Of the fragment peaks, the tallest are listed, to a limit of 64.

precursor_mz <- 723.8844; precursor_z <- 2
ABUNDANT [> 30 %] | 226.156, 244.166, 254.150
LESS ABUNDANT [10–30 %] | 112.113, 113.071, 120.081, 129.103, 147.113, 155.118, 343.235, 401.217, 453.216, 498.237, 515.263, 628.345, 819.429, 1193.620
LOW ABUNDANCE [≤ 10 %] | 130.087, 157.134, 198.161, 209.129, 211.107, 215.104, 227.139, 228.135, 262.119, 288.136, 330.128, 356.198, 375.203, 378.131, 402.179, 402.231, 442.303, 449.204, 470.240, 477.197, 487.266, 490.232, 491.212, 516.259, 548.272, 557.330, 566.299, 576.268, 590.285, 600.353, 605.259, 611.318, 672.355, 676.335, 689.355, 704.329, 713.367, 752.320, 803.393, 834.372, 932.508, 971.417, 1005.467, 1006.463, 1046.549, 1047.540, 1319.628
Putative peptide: [+26.0157]-INFNLFDDVVPK
Probability: 90%
Lower-ranked matches: -
Calculated mass: 1445.7555 Da | Explained intensity: 78% | Bond coverage: 10 of 11 | Protein: Peptidyl-prolyl cis-trans isomerase (FUG_LOCUS258139, A0A4V6J9D7) | Protein's organism: Gibberella zeae
Fragment annotation: y1 147.113, y2 244.166, y3 343.235, y4 442.303, y5 557.330, y6 672.355, y7 819.429, y8 932.508, y9 1046.549, y10 1193.620, b2 254.150, b3 401.217, b4 515.263, b5 628.345, b8 1005.467, y1-H2O 129.103, y1-NH3 130.087, y2-NH3 227.139, b4-NH3 498.237, b5-NH3 611.318, a1 112.113, a2 226.156, a4 487.266, a5 600.353, int DV 215.104, int NL 228.135, int NF 262.119, int DDV 330.128, int FNL 375.203, int FDD 378.131, int FDDV 477.197, int NLFD 490.232, int LFDD 491.212, immonium F 120.081, b8 13C 1006.463

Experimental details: This sample is of Fusarium graminearum origin. Experimental condition: extract: stress granule-enriched fraction. Digestion enzyme: trypsin. What were the spectra measured on? Q Exactive.